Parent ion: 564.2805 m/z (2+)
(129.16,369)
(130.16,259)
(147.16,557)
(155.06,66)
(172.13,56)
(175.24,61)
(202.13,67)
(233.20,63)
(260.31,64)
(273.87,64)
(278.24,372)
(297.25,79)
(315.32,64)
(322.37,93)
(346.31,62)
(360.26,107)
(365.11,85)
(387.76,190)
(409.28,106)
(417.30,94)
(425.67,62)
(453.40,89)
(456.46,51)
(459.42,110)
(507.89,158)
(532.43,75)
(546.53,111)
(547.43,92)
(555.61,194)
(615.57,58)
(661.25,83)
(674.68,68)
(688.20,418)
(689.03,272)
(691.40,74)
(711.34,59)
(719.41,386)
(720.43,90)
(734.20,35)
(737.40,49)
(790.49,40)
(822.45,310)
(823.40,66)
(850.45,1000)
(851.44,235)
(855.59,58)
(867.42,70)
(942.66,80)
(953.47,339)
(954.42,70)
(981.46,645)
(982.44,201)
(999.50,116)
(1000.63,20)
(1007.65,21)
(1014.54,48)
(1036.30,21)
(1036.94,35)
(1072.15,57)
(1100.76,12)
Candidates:
  LFRNGMMMK, probability 99%
PTMs: none
Formula: C48H82N14O11S3
Calculated mass: 1126.5450 Da
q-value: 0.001
Protein: Endoplasmic reticulum resident protein 44 (ERP44, Q9BS26)
Position in protein: 112-120
Protein's organism: Homo sapiens
Peaks accounted for: 850.45 b7, 981.46 b8, 147.16 y1, 719.41 b6, 278.24 y2, 129.16 y1-H2O, 851.44 b7 13C, 982.44 b8 13C, 555.61 precursor-H2O^2+, 507.89 y8^2+, 360.26 b6^2+, 409.28 y3, 417.30 b3, 720.43 b6 13C, 691.40 a6, 867.42 y7, 233.20 a2, 711.34 y6, 1014.54 y8

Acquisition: This sample is of Homo sapiens origin. Protease: trypsin. The peptide ions were fragmented by HCD; the mass spectrometer was Orbitrap Fusion. Expect fragment mass errors of up to 0.5 m/z.